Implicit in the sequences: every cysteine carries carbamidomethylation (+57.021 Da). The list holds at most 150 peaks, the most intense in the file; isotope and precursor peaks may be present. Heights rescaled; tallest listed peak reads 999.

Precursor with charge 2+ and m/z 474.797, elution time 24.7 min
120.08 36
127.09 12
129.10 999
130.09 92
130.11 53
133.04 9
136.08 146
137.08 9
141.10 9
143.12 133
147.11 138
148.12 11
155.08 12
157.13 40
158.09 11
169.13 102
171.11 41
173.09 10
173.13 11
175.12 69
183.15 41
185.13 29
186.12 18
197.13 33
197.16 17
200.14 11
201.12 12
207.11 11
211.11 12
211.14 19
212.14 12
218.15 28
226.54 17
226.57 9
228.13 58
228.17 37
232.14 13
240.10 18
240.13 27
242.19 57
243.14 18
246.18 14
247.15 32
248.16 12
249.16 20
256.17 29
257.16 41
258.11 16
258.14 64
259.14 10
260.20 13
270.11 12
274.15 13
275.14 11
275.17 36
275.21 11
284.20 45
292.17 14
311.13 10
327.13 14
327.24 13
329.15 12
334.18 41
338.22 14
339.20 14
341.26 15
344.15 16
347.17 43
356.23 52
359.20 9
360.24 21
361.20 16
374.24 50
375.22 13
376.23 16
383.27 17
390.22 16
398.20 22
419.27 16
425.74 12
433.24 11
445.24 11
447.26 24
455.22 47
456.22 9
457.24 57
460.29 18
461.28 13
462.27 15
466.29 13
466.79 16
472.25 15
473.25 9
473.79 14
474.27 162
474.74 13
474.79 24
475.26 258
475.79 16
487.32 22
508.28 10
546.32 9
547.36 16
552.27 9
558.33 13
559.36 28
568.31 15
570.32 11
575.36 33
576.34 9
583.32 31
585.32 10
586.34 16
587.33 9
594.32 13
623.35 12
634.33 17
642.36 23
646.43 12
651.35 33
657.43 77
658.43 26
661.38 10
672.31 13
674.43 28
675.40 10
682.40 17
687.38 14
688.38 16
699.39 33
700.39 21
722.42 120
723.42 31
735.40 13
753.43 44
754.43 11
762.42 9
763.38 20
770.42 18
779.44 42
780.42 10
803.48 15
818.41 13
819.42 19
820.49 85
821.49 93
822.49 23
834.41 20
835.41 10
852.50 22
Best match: KYGIIVQK, probability 99%
Modifications: none
Molecular formula: C45H77N11O11
Matched intensity: 42%
Stretches of unproven order: G3-I4
Marked peaks: 129.10 y1-H2O, 136.08 imm. Y, 147.11 y1, 130.09 y1-NH3, 820.49 y7, 657.43 y6, 258.14 y2-NH3, 130.11 y1-H2O 13C, 356.23 y3-H2O, 374.24 y3, 284.20 internal GII, 334.18 internal YGI, 257.16 y2-H2O, 275.17 y2, 575.36 b5, 674.43 b6, 658.43 y6 13C, 447.26 internal YGII, 487.32 y4, 383.27 internal GIIV, 547.36 a5, 466.79 p-NH3++ 13C, 462.27 b4, 292.17 b2, 466.29 p-NH3++, 274.15 b2-H2O, 558.33 b5-NH3, 646.43 a6, 275.14 b2-NH3, 148.12 y1 13C, 445.24 b4-NH3, 137.08 imm. Y 13C

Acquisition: Sample species: Fervidobacterium pennivorans DSM 9078. Conditions of this sample: strain: DSM 9078; genome: CP003260. Proteins were cut into peptides with trypsin. The experiment used Orbitrap Exploris 480 as its mass spectrometer.